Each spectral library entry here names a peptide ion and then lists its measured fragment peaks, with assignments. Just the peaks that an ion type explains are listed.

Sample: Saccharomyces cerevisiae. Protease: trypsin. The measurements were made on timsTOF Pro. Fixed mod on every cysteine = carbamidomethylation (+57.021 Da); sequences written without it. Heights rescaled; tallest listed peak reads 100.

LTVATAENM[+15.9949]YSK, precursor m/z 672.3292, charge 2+
215.138/6.1 (b2)
234.145/4.1 (y2)
296.195/54.1 (b3-H2O)
314.205/4.1 (b3)
357.249/10.2 (a4)
367.234/9.4 (b4-H2O)
385.246/47.2 (b4)
397.215/9.7 (y3)
468.279/3.9 (b5-H2O)
480.209/4.4 (y8^2)
480.712/4.6 (y8^2 M+1)
486.293/10.2 (b5)
506.722/3.9 (y9-H2O^2)
515.729/9.2 (y9^2)
539.315/13.7 (b6-H2O)
544.242/5.5 (y4)
557.333/4.0 (b6)
565.264/35.7 (y10^2)
658.282/29.7 (y5)
663.326/29.7 (parent-H2O^2)
663.826/30.4 (parent-NH3^2)
787.324/51.6 (y6)
858.364/51.1 (y7)
895.410/8.0 (y8-CH4SO)
959.410/100.0 (y8)
966.457/6.7 (y9-CH4SO)
1012.439/9.7 (y9-H2O)
1030.454/33.9 (y9)
1111.509/33.6 (y10-H2O)
1129.521/8.3 (y10)
1212.555/15.8 (y11-H2O)
1230.569/9.7 (y11)
1343.652/72.9 (parent)
Match probability: 99%

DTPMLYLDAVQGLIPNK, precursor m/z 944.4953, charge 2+
229.101/14.2 (int(PM))
314.135/3.8 (b3)
358.209/100.0 (y3)
427.167/14.1 (b4-H2O)
445.170/24.5 (b4)
471.293/8.4 (y4)
530.261/4.0 (a5)
558.258/40.2 (b5)
641.391/23.7 (y6)
703.304/4.0 (b6-H2O)
721.322/35.6 (b6)
733.355/8.6 (int(PMLYLD))
752.427/7.7 (y7-NH3)
769.450/16.0 (y7)
834.411/10.9 (b7)
836.450/17.0 (y15^2)
939.544/4.6 (y9)
1119.539/1.7 (b10)
1167.675/7.3 (y11)
1304.632/5.6 (b12)
1330.744/2.8 (y12)
Match probability: 99%

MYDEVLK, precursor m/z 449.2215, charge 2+
229.118/1.8 (int(EV))
251.101/2.0 (int(YD-CO))
260.195/14.4 (y2)
267.115/15.5 (a2)
279.095/15.9 (int(YD))
344.142/14.7 (int(DEV))
359.265/28.4 (y3)
383.696/1.9 (y6^2)
408.138/45.0 (int(YDE))
457.229/3.3 (int(DEVL))
470.295/3.4 (y4-H2O)
488.308/17.5 (y4)
507.203/29.6 (int(YDEV))
539.180/9.2 (b4)
586.309/3.2 (y5-NH3)
603.331/81.4 (y5)
766.393/100.0 (y6)
Match probability: 99%

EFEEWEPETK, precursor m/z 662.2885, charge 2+
249.122/15.7 (a2)
277.118/5.2 (b2)
298.118/3.6 (int(EW-H2O))
316.128/4.6 (int(EW))
328.149/4.3 (int(PET))
359.194/11.7 (y3-H2O)
377.203/6.3 (y3)
388.151/16.9 (b3-H2O)
406.159/7.1 (b3)
456.246/5.2 (y4-H2O)
474.254/100.0 (y4)
515.722/3.0 (y8-NH3^2)
517.192/21.3 (b4-H2O)
524.234/7.3 (y8^2)
535.201/9.1 (b4)
585.286/12.1 (y5-H2O)
603.295/48.1 (y5)
703.269/7.9 (b5-H2O)
789.374/44.7 (y6)
850.330/3.6 (b6)
918.420/20.1 (y7)
1029.446/2.9 (y8-H2O)
1047.457/16.2 (y8)
Match probability: 99%

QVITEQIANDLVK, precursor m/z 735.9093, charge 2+
200.138/7.1 (a2)
228.134/9.4 (b2)
231.095/8.7 (int(TE))
324.196/13.1 (b3-NH3)
341.216/15.3 (b3)
359.264/5.1 (y3)
424.250/10.0 (b4-H2O)
425.240/32.4 (b4-NH3)
474.296/11.2 (y4)
506.280/7.2 (y9-H2O^2)
515.282/13.7 (y9^2)
553.297/20.6 (b5-H2O)
565.806/5.9 (y10^2)
571.303/8.4 (b5)
588.334/29.9 (y5)
622.353/7.6 (y11^2)
659.371/65.3 (y6)
699.354/5.1 (b6)
726.906/100.0 (parent-H2O^2)
772.458/41.2 (y7)
883.482/5.5 (b8)
900.510/30.8 (y8)
1029.556/15.7 (y9)
1243.698/17.0 (y11)
1470.809/64.2 (parent)
Match probability: 99%